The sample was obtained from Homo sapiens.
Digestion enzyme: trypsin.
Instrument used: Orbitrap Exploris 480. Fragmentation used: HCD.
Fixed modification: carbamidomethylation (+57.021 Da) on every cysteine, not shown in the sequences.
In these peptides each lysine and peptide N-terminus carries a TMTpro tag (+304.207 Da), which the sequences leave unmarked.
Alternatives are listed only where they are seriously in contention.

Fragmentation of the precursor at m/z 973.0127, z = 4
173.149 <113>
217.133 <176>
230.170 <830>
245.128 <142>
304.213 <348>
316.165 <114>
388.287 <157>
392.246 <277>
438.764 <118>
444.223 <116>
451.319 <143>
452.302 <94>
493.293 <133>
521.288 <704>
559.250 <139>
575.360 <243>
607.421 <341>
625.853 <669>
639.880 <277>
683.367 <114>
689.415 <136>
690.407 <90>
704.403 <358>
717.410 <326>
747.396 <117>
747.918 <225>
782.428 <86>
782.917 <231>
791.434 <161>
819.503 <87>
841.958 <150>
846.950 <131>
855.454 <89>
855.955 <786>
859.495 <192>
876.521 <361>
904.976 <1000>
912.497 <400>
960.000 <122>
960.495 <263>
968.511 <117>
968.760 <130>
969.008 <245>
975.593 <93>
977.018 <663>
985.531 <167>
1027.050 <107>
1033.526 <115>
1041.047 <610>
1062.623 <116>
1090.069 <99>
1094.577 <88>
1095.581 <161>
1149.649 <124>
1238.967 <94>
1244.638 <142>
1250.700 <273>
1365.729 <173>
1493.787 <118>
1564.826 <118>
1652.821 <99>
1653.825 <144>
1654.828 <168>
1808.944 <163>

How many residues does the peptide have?
Number of residues: 27.

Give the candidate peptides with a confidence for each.
  SEPVKEESSELEQPFAQDTSSVGPDRK	0.99

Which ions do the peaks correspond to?
mz,ion
217.133,int(PF-CO)
245.128,int(PF)
304.213,y2++
316.165,int(PFA)
392.246,b1
438.764,y5++
444.223,int(QPFA)
451.319,y1
493.293,a2
521.288,b2
559.250,int(PFAQD)
575.360,b5++
607.421,y2
625.853,y9++
639.880,b6++
683.367,y10++
689.415,a4
704.403,b7++
717.410,b4
747.396,y11++
747.918,b8++
782.428,b9-H2O++
782.917,y12++
791.434,b9++
819.503,y4
846.950,b10-H2O++
855.955,b10++
859.495,y5-NH3
876.521,y5
904.976,y14++
912.497,b11++
960.000,y15-H2O++
960.495,y15-NH3++
968.511,prec-H2O++++
968.760,prec-NH3++++
969.008,y15++
975.593,y6
977.018,b12++
1033.526,y16++
1041.047,b13++
1062.623,y7
1090.069,y17++
1149.649,y8
1250.700,y9
1365.729,y10
1493.787,y11
1564.826,y12
1808.944,y14